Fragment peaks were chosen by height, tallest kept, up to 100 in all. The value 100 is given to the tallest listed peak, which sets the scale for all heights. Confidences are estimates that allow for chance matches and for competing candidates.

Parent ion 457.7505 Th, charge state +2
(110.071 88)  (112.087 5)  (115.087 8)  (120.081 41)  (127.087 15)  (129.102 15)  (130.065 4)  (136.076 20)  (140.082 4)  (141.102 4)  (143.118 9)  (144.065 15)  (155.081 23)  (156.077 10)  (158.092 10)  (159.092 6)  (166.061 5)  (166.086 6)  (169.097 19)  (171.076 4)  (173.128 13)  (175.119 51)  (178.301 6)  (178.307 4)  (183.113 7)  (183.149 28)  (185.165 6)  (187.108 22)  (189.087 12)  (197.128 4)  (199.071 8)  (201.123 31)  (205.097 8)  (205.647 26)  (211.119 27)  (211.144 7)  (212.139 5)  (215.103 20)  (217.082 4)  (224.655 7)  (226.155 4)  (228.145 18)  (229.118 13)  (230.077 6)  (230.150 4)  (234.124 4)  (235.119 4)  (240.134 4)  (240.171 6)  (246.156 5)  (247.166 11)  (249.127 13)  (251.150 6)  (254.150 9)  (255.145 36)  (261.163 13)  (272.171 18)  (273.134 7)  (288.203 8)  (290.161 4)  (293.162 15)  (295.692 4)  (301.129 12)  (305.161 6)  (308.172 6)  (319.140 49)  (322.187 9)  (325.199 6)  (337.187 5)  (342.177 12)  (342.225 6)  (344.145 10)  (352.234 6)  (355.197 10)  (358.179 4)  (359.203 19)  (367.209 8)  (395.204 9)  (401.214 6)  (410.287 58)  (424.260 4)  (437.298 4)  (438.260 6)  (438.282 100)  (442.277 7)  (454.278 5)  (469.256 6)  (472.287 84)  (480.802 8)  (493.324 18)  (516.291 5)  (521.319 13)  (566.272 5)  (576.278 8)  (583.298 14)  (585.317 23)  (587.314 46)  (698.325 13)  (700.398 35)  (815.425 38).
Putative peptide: VDLDISPR
Estimated confidence: firm
Competing matches: n/a
Chemical formula: C39H67N11O14
Calculated monoisotopic mass: 913.4869 Da
Precursor error: -0.5 ppm
From protein: Calponin-homology (CH) domain-containing protein (O3P69_004113, A0AAW0UF51)
Species: Scylla paramamosain
Residues the ladder does not order: none
Assigned peaks:
| m/z | ion |
|---|---|
| 472.287 | y4 |
| 175.119 | y1 |
| 587.314 | y5 |
| 815.425 | y7 |
| 255.145 | y2-NH3 |
| 700.398 | y6 |
| 187.108 | a2 |
| 215.103 | b2 |
| 359.203 | y3 |
| 272.171 | y2 |
| 342.177 | y3-NH3 |
| 158.092 | y1-NH3 |
| 344.145 | internal DLD |
| 454.278 | y4-H2O |
| 112.087 | immonium R-NH3 |

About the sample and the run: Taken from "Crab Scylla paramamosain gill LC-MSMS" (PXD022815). The sample was taken from Scylla paramamosain. The protease here was trypsin. The peptide ions were fragmented by HCD; the mass spectrometer was Orbitrap Fusion Lumos.